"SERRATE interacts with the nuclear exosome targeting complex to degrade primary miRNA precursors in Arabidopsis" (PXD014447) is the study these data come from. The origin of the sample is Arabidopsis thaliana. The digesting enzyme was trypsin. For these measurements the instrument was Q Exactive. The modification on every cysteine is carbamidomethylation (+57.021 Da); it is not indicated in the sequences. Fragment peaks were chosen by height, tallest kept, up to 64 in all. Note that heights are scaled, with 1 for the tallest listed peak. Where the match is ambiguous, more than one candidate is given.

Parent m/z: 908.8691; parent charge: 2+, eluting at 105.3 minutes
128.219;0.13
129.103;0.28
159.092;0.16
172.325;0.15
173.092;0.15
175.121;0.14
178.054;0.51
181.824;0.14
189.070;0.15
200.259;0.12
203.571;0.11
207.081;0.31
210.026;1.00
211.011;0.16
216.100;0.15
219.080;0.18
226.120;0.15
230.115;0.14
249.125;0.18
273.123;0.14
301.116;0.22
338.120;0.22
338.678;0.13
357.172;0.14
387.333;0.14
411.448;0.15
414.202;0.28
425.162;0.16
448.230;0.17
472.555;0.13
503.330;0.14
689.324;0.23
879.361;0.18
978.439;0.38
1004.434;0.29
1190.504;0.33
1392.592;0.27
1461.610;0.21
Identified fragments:
y2	207.081
y3	338.120
b8	879.361
b9	978.439
b11	1190.504
b13	1392.592
y2-H2O	189.070
b14-H2O	1461.610
int(PNHV)	448.230
What it could be: {"ADENTPNHVPDMASMGM": "90%"}
Modified residues: none; Formula: C72H113N21O28S3; Mass error: +0.6 ppm; Explained intensity: 27%; Bonds covered: 6 of 16; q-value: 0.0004